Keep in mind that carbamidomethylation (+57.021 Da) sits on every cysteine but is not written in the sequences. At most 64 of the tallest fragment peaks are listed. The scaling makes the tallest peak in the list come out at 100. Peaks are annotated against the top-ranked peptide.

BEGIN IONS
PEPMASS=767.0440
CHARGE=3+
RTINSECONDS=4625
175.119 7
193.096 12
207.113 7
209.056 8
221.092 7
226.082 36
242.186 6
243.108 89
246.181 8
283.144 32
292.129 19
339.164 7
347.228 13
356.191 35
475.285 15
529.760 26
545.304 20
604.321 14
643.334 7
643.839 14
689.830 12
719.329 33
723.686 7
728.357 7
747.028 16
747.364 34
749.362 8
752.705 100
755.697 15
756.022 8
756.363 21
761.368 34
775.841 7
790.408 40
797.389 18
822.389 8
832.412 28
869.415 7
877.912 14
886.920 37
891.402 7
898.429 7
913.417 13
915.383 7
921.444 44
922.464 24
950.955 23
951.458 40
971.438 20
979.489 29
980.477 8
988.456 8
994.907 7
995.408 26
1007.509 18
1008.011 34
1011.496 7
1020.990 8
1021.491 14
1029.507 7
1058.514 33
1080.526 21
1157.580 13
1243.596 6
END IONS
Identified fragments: 243.108 b2; 921.444 y7; 790.408 y6; 886.920 y14(2+); 226.082 b2-NH3; 356.191 b3; 761.368 precursor-NH3(3+); 1058.514 y8; 529.760 y8(2+); 756.363 y12-NH3(2+); 475.285 y4; 604.321 y5; 877.912 y14-H2O(2+); 347.228 y3; 1157.580 y9; 689.830 b11(2+); 246.181 y2; 822.389 y13(2+); 339.164 b3-NH3; 643.334 y10(2+)
First choice: NQLK(carb)EDQDKVHMWEQTVK, 70%; NQLKEDQDK(carb)VHMWEQTVK, 15%; (carb)-NQLKEDQDKVHMWEQTVK, 10%
The site of the modification is ambiguous.
Source protein: Structural maintenance of chromosomes protein 1A (SMC1A, Q14683)
Location: 826-843
Taxon: Homo sapiens
Observed mass: 2298.110 Da

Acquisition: Sampled organism(s): Homo sapiens. The sample: strain: LoVo. Enzyme used for proteolysis: trypsin. How were the ions fragmented? By HCD.